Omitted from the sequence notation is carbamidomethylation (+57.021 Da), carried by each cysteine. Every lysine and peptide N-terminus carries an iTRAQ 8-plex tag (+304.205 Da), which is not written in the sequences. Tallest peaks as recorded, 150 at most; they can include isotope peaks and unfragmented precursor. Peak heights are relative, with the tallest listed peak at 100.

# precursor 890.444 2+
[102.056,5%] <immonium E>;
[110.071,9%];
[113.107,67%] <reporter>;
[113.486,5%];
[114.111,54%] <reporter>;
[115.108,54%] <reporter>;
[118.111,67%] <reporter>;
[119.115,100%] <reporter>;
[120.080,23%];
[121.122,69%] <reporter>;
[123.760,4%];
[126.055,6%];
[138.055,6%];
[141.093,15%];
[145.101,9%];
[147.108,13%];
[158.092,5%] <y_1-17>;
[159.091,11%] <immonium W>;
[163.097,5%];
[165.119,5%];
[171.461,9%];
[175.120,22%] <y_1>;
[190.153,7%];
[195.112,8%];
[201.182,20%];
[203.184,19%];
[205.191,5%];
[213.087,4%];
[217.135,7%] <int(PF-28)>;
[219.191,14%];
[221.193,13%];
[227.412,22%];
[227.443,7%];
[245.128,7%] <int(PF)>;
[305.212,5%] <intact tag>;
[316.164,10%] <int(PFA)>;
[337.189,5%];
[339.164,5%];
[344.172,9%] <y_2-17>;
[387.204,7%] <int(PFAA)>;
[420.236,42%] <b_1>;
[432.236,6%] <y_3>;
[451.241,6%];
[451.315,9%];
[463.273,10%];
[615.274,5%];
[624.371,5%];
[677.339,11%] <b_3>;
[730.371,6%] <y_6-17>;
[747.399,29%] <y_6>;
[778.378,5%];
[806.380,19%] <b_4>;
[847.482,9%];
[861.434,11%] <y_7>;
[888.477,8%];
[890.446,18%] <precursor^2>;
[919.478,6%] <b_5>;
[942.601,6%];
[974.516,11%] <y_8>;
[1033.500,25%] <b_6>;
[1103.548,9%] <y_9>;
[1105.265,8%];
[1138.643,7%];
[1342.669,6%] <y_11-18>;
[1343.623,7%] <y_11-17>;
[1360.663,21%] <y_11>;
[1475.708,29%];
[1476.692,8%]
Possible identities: {"DQEELNPFAAWR": "99%"}
Chemical formula: C73[13C]7H118N21[15N]O24
Matched intensity: 67%
Order not shown by the fragments: Q2-E3, P7-A9, A10-W11

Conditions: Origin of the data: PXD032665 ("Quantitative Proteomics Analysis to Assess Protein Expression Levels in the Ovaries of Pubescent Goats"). Organism of origin: Capra hircus. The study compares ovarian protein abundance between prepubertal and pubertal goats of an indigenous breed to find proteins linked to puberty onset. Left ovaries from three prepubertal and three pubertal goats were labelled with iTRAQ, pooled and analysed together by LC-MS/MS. Sample conditions: strain: Anhui white goat; material: ovary; itraq mix: prepubertal and pubertal ovaries. Digested with trypsin. Acquisition instrument: Q Exactive HF.